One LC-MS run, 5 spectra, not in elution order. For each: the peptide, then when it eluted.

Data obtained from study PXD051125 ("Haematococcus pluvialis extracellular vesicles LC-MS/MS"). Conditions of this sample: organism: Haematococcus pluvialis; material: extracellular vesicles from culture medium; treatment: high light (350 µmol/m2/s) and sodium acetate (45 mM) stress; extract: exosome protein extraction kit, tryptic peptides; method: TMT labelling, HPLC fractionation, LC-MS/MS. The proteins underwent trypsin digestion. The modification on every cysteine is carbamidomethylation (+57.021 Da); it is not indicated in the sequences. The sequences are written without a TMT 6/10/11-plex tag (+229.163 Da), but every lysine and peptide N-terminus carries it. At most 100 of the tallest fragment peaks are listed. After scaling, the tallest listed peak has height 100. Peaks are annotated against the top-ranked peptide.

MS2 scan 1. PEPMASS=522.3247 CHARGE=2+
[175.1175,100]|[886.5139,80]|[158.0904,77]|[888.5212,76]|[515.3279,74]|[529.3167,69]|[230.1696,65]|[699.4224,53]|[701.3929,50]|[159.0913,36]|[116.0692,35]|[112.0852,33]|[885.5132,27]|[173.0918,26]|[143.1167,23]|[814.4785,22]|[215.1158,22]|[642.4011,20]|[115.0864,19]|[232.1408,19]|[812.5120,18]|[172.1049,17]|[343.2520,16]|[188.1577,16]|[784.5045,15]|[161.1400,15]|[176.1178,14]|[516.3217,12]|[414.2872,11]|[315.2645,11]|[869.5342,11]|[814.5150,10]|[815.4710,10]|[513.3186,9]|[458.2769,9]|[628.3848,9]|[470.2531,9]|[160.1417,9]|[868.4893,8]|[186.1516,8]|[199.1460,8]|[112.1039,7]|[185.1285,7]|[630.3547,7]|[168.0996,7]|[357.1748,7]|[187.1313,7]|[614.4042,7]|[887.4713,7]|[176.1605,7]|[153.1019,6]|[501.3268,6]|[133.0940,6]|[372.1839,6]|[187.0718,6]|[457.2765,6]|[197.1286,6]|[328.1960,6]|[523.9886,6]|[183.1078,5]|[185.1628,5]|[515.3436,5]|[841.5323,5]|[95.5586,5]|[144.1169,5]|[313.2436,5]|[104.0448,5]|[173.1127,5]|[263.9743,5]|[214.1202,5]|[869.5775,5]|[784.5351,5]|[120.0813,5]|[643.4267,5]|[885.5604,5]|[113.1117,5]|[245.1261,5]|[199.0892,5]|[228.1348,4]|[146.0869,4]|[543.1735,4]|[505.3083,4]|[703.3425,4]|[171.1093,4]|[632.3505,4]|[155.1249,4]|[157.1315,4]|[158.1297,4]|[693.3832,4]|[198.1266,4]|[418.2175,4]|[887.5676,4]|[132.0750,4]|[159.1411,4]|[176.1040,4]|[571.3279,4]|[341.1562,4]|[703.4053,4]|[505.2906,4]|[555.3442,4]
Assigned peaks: 175.1175: y1 | 158.0904: y1-NH3 | 515.3279: y5 | 529.3167: b3 | 230.1696: whole tag | 699.4224: b5 | 701.3929: y7 | 112.0852: R-NH3 immonium | 215.1158: y2-NH3 | 642.4011: b4 | 232.1408: y2 | 812.5120: b6 | 343.2520: b1 | 414.2872: b2 | 315.2645: a1 | 869.5342: b7 | 513.3186: precursor-H2O^2 | 630.3547: y6 | 357.1748: int(ADLG) | 614.4042: a4 | 501.3268: a3 | 328.1960: y3-NH3 | 841.5323: a7 | 228.1348: int(GLG)
Proposed sequence: IADLGLGR (confidence 98%)
RT (min): 37.9

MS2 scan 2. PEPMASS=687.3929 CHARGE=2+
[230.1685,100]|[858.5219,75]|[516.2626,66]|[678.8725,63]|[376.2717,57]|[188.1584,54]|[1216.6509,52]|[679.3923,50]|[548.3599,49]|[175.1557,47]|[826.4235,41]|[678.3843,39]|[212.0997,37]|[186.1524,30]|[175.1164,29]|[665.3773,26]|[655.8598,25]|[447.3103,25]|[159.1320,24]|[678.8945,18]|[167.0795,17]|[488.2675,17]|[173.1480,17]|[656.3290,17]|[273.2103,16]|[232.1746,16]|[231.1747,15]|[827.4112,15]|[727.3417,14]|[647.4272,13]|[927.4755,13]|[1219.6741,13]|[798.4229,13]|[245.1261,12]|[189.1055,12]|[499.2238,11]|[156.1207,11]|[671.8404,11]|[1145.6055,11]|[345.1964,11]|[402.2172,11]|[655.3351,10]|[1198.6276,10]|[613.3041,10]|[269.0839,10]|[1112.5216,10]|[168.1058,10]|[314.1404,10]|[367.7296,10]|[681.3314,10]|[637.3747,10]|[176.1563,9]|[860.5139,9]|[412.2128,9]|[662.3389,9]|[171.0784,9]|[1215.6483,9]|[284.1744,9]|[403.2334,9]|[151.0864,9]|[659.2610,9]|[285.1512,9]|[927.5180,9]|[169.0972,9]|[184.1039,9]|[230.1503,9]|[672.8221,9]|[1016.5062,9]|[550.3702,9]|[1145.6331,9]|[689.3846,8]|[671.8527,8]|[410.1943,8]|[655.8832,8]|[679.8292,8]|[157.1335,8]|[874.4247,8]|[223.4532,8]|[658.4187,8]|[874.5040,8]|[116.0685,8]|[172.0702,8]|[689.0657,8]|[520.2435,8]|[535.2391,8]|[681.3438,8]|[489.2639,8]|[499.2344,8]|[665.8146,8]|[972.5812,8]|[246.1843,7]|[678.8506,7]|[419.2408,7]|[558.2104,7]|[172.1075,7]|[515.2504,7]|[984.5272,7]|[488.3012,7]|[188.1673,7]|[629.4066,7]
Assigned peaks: 230.1685: whole tag | 858.5219: y6 | 516.2626: b3 | 678.8725: precursor-NH3^2 | 376.2717: y1 | 548.3599: y3 | 826.4235: b6 | 678.3843: precursor-H2O^2 | 447.3103: y2 | 488.2675: a3 | 647.4272: y4 | 927.4755: b7 | 798.4229: a6 | 345.1964: b1 | 402.2172: b2 | 613.3041: b4 | 499.2344: b3-NH3
Proposed sequence: DGNPNVTAK (confidence 99%)
RT (min): 17.5

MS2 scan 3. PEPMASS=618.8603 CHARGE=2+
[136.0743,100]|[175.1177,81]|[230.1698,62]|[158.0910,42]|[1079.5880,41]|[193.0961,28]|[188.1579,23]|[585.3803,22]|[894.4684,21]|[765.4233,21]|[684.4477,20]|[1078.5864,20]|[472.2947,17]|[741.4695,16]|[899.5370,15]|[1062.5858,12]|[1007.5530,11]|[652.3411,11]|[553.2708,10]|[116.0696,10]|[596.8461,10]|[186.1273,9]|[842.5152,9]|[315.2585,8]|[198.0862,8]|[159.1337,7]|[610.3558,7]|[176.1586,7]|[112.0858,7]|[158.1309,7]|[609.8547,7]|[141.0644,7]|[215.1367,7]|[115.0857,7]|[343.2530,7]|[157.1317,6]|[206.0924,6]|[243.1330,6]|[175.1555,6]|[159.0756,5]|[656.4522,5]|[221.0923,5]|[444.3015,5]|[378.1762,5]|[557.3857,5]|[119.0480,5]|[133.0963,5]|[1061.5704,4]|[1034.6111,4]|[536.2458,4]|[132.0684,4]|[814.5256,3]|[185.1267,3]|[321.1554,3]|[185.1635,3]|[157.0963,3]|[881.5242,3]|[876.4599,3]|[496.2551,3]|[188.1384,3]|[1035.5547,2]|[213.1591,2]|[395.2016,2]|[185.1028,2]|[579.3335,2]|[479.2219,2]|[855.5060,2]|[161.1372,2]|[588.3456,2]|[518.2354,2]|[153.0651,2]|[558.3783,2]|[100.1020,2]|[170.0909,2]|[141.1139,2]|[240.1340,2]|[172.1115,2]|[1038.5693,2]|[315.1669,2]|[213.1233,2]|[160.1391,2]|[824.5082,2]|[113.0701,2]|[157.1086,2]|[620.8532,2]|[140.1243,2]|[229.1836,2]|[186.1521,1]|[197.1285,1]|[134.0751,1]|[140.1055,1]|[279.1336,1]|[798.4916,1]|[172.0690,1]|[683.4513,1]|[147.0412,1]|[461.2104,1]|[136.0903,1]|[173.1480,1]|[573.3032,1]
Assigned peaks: 136.0743: Y immonium | 175.1177: y1 | 230.1698: whole tag | 158.0910: y1-NH3 | 193.0961: int(GY-CO) | 585.3803: b3 | 894.4684: y8 | 765.4233: y7 | 684.4477: b4 | 472.2947: b2 | 741.4695: b5 | 899.5370: b7 | 652.3411: y6 | 553.2708: y5 | 842.5152: b6 | 315.2585: a1 | 610.3558: precursor-H2O^2 13C | 112.0858: R-NH3 immonium | 609.8547: precursor-H2O^2 | 141.0644: int(GT-H2O) | 215.1367: int(EL-CO) | 343.2530: b1 | 243.1330: int(EL) | 159.0756: int(GT) | 656.4522: a4 | 221.0923: int(GY) | 444.3015: a2 | 378.1762: y3-NH3 | 557.3857: a3 | 536.2458: y5-NH3 | 814.5256: a6 | 321.1554: y2-NH3 | 185.1635: int(LV-CO) | 157.0963: int(VG) | 881.5242: b7-H2O | 876.4599: y8-H2O | 496.2551: y4 | 213.1591: int(LV) | 395.2016: y3 | 479.2219: y4-NH3 | 315.1669: int(VGTG) | 824.5082: b6-H2O | 157.1086: y1-H2O
Proposed sequence: LELVGTGYR (confidence 99%)
RT (min): 37.9

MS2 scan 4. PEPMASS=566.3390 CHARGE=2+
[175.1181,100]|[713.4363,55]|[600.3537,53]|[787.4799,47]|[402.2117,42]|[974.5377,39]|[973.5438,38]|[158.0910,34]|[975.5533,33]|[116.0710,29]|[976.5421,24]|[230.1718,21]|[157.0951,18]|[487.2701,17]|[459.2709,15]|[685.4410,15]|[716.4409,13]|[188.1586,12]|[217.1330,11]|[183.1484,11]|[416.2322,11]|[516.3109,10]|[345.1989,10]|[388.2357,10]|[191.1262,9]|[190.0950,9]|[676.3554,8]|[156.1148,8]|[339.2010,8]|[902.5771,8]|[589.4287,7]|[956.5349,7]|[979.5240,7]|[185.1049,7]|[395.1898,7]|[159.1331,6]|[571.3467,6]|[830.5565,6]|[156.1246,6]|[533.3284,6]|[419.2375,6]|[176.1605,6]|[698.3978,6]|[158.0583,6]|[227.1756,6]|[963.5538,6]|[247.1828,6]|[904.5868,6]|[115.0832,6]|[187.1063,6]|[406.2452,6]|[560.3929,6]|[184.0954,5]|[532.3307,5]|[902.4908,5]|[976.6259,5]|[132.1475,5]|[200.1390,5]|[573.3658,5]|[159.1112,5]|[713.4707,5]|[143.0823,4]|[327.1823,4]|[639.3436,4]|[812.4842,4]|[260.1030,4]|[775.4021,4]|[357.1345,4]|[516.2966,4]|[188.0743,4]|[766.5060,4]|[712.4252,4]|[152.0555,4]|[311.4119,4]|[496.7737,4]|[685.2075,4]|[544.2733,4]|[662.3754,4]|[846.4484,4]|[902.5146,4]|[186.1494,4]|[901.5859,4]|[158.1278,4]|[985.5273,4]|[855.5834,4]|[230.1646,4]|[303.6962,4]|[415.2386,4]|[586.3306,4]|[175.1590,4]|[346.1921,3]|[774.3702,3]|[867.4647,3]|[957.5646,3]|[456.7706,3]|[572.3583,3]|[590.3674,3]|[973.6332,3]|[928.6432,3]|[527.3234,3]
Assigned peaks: 175.1181: y1 | 713.4363: b5 | 600.3537: b4 | 787.4799: y7 | 402.2117: y3-NH3 | 158.0910: y1-NH3 | 487.2701: b3 | 459.2709: a3 | 685.4410: a5 | 716.4409: y6 | 416.2322: b2 | 345.1989: b1 | 388.2357: a2 | 419.2375: y3 | 227.1756: int(LL) | 532.3307: y4 | 143.0823: int(AA) | 957.5646: b7 | 572.3583: a4
Proposed sequence: DAALLIMR (confidence 95%)
RT (min): 43.0

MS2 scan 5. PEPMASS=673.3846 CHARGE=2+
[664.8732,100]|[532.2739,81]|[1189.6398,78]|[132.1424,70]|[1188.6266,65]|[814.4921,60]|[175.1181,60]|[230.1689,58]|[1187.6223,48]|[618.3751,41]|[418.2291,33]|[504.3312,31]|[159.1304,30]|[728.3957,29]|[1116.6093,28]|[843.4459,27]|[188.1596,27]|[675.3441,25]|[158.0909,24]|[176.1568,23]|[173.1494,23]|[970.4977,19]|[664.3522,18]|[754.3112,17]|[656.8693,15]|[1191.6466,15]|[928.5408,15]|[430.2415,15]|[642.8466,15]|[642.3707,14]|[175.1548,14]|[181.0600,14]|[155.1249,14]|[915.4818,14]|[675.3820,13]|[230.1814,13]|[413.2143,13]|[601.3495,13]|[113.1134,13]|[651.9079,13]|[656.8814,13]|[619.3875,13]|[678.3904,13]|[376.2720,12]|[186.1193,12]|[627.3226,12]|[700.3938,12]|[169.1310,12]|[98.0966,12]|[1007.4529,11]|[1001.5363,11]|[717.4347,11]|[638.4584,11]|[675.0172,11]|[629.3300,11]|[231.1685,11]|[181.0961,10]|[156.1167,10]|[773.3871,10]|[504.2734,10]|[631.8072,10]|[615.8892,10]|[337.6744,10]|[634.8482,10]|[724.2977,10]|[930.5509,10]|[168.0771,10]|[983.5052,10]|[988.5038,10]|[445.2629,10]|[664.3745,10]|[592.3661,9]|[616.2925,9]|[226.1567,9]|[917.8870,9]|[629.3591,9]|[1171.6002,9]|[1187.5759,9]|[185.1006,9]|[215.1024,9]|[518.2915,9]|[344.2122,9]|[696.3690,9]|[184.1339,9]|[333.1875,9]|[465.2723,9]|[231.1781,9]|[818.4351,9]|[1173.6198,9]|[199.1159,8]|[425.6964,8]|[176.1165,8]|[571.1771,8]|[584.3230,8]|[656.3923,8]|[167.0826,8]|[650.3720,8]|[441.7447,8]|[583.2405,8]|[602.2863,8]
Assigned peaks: 664.8732: precursor-NH3^2 | 532.2739: b3 | 814.4921: y5 | 230.1689: whole tag | 618.3751: y3 | 418.2291: b2 | 504.3312: y2 | 728.3957: b5 | 970.4977: b7 | 928.5408: y6 | 601.3495: y3-NH3 | 376.2720: y1 | 700.3938: a5 | 717.4347: y4 | 629.3300: b4 | 504.2734: a3 | 664.3745: precursor-H2O^2
Proposed sequence: GMNPVNQK (confidence 99%)
RT (min): 21.9